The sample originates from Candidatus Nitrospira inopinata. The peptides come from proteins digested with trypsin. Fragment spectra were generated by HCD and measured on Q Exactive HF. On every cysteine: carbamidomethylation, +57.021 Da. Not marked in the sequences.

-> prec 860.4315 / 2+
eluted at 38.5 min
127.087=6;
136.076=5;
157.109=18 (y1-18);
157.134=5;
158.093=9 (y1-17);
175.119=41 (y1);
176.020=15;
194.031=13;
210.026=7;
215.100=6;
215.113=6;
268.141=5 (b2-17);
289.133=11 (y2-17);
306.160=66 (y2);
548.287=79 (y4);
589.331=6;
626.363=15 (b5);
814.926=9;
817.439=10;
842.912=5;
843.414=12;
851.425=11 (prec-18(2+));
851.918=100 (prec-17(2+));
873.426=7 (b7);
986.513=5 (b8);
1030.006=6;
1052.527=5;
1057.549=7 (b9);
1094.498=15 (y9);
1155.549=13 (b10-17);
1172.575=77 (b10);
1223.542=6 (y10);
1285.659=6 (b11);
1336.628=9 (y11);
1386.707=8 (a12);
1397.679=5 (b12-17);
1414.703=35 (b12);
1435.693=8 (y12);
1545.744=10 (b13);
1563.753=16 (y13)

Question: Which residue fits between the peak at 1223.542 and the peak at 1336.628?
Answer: Gap of 113.086 observed, consistent with residue mass 113.084 for leucine or isoleucine (L/I).

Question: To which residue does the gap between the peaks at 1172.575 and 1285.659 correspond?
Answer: The two peaks differ by 113.084; this matches leucine or isoleucine (L/I), residue mass 113.084.

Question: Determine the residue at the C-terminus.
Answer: Arginine (R).

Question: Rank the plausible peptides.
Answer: RQVLESCLADLEMR [0.99]

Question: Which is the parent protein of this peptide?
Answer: CBS domain-containing protein (NITINOP_1780, A0A0S4KQN3), residues 99 to 112.

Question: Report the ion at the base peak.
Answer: For m/z 851.918, the assignment is prec-17(2+): the whole peptide after loss of ammonia.

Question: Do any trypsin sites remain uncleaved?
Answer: 1, after R1.